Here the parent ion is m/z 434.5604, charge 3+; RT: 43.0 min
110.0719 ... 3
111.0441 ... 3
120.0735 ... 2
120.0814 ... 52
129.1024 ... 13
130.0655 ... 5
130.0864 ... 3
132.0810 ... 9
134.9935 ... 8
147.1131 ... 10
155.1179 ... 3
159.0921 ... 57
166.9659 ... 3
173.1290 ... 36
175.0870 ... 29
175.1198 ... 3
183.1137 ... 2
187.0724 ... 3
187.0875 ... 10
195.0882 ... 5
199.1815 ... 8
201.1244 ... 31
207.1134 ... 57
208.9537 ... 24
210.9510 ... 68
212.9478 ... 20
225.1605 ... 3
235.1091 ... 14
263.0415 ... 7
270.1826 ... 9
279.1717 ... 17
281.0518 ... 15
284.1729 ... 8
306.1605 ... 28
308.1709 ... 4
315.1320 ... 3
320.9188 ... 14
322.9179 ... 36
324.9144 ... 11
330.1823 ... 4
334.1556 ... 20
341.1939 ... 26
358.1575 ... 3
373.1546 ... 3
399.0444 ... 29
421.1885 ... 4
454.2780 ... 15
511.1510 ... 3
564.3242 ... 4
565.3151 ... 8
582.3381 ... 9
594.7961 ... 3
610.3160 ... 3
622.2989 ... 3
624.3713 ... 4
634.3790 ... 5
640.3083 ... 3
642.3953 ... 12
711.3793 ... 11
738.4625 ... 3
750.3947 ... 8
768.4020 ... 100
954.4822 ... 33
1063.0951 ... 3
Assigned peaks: 110.0719 Imm-H, 120.0814 Imm-F, 129.1024 y1-18, 130.0864 y1-17, 147.1131 y1, 159.0921 Imm-W, 173.1290 a2, 183.1137 b2-18, 187.0724 internal GE, 195.0882 internal GH, 201.1244 b2, 207.1134 internal SF-28, 235.1091 internal SF, 284.1729 y2, 306.1605 internal FW-28, 308.1709 internal IGH, 315.1320 internal GEQ, 330.1823 b3-18, 334.1556 internal FW, 341.1939 y3, 373.1546 internal WGE, 421.1885 internal SFW, 454.2780 y4, 565.3151 y5-17, 582.3381 y5, 594.7961 y10(2+), 711.3793 y6, 750.3947 y7-18, 768.4020 y7, 954.4822 y8
Top candidate: ISFWGEQIGHK
Conf.: 0.99
Also possible: none found
PTMs: none; Calculated mass: 1300.6564 Da; Matched intensity: 60%; Measured neutral mass: 1300.659 Da; Stretches of unproven order: none

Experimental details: The specimen is from Homo sapiens. Note that fragmentation was by HCD.